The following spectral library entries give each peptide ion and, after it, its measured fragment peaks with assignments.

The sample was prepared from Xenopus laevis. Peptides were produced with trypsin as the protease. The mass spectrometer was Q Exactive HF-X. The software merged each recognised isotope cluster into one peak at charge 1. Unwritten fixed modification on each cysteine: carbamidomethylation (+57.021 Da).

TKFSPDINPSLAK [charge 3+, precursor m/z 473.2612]
101.071 12
110.071 9
120.081 28 imm(F)
129.102 60 y1-H2O
130.086 9 y1-NH3
136.076 11
147.113 18 y1
173.129 13
175.119 15
183.113 10
185.092 13 int SP
201.123 24 y2-NH3
213.087 19 int PD
213.697 9
218.150 10 y2
230.150 18 b2
235.108 6 int FS
276.134 9
280.166 11 int PSL-H2O
298.176 12 int PSL
301.634 7
331.233 8 y3
369.212 9 int PSLA
373.182 8
377.218 12 b3
391.197 9
418.266 9 y4
432.258 7
464.250 19 b4
515.318 94 y5
558.299 15
595.308 13
629.362 21 y6
632.372 29
640.331 9
676.330 63 b6
716.349 7
745.456 13
789.414 8 b7
945.571 100
Estimated confidence: 99%

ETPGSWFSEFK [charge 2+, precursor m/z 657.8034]
113.281 7
120.081 8 imm(F)
129.102 23 y1-H2O
130.065 8
133.060 10
140.071 20
154.040 8
155.082 12 int PG
185.092 10
203.103 9 a2
208.831 8
213.087 10 b2-H2O
213.681 100
214.118 8
218.667 8
228.619 7
242.113 9 int PGS
263.890 8
284.119 7
294.181 26 y2
301.644 45
476.076 8
498.433 13
510.256 16 y4
542.758 82 y9++
843.403 12 y6
911.532 8
930.432 19 y7
987.455 49 y8
1066.497 18 y9-H2O
1084.508 23 y9
1275.785 10
Estimated confidence: 99%